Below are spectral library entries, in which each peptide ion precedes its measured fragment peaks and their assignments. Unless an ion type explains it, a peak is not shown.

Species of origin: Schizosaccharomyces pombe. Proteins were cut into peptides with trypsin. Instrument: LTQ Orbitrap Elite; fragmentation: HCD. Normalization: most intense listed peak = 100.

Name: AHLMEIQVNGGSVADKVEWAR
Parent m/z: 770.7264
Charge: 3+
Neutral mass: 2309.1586
peak_mz	abundance	ion
209.103	100	b2
1051.537	82	y19++
322.187	62	b3
994.994	49	y18++
929.475	27	y17++
765.057	24	p-NH3+++
865.452	22	y16++ 13C
747.047	20	y20+++
695.349	20	b6
864.955	19	y16++
582.271	18	b5
764.723	14	p-H2O+++
453.227	13	b4
823.415	13	b7
808.416	13	y15++
181.108	12	a2
1388.682	11	y13
974.508	11	y8
903.470	10	y7
922.479	10	b8
744.380	9	y14++
660.346	9	y5
694.848	8	y13++
799.897	8	y15-NH3++
394.726	8	y6++
432.238	7	y3
1274.641	7	y12
637.830	6	y12++
1043.006	6	y19-NH3++
1389.668	6	b14-H2O
1036.516	5	b9
561.277	5	y4
374.176	5	int. LME
788.440	5	y6
487.761	4	y8++
735.872	4	y14-NH3++
175.120	4	y1
904.461	4	b8-H2O
609.313	4	y11++
452.240	3	y7++
Est. probability: 99%

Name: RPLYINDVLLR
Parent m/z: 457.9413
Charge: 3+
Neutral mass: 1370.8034
peak_mz	abundance	ion
530.308	100	b4
401.286	90	y3
729.425	49	y6
615.385	42	y5
872.462	41	b7
643.393	34	b5
500.355	30	y4
367.245	28	b3
288.203	24	y2
136.076	23	imm Y
175.119	15	y1
712.400	12	y6-NH3
502.315	11	a4
855.434	9	b7-NH3
436.735	9	b7++
230.077	8	int. ND
757.435	7	b6
254.161	6	b2
428.221	5	b7-NH3++
971.526	4	b8
842.516	4	y7
228.134	4	int. IN
343.162	4	int. IND
379.223	3	b6++
271.176	3	y2-NH3
249.159	3	int. LY-CO
187.107	3	int. DV-CO
201.146	3	y3++
825.479	3	y7-NH3
277.154	3	int. LY
329.144	2	int. NDV
250.680	2	y4++
339.249	2	a3
384.260	2	y3-NH3
202.081	2	int. ND-CO
711.410	2	y6-H2O
322.199	2	b5++
265.656	2	b4++
215.101	2	int. DV
356.705	1	y6-NH3++
158.092	1	y1-NH3
157.108	1	y1-H2O
452.270	1	p-NH3+++
Est. probability: 99%

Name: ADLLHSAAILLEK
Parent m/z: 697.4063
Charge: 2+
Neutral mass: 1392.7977
peak_mz	abundance	ion
981.571	100	y9
844.514	86	y8
300.155	74	b3
491.290	69	y9++
604.373	51	y11++
688.400	43	p-H2O++
892.487	42	b9
1005.575	39	b10
276.156	39	y2
550.299	37	b5
147.113	29	y1
547.833	25	y10++
757.484	24	y7
389.241	21	y3
522.307	20	a5
637.332	20	b6
1118.662	20	b11
1247.692	17	b12
258.145	16	y2-H2O
779.405	15	b8
1094.651	15	y10
502.327	14	y4
413.240	11	b4
129.102	11	y1-H2O
708.367	11	b7
661.885	9	y12++
482.288	8	y9-H2O++
272.163	7	a3
538.823	6	y10-H2O++
385.242	6	a4
130.086	6	y1-NH3
615.409	4	y5
446.754	4	b9++
Est. probability: 99%

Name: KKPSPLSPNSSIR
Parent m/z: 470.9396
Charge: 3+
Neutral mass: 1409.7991
peak_mz	abundance	ion
337.184	100	y6++
673.362	73	y6
760.393	38	y7
738.451	35	b7
380.700	31	y7++
369.728	26	b7++
576.310	20	y5
465.269	18	p-NH3+++
464.938	18	p-H2O+++
326.213	18	b6++
651.418	17	b6
462.269	16	y4
129.102	12	b2++
313.187	11	int. KPS
328.672	11	y6-NH3++
360.724	9	b7-H2O++
361.217	8	b7-NH3++
485.766	8	y9++
269.670	8	b5++
720.442	7	b7-H2O
175.119	7	y1
185.093	5	int. PS
577.810	5	y11++
475.279	4	b9++
157.098	4	int. PS-CO
317.702	4	b6-NH3++
873.470	4	y8
418.257	4	b8++
656.334	4	y6-NH3
395.230	4	int. PSPL
212.104	4	int. PN
317.209	3	b6-H2O++
476.766	3	y9-H2O++
Est. probability: 99%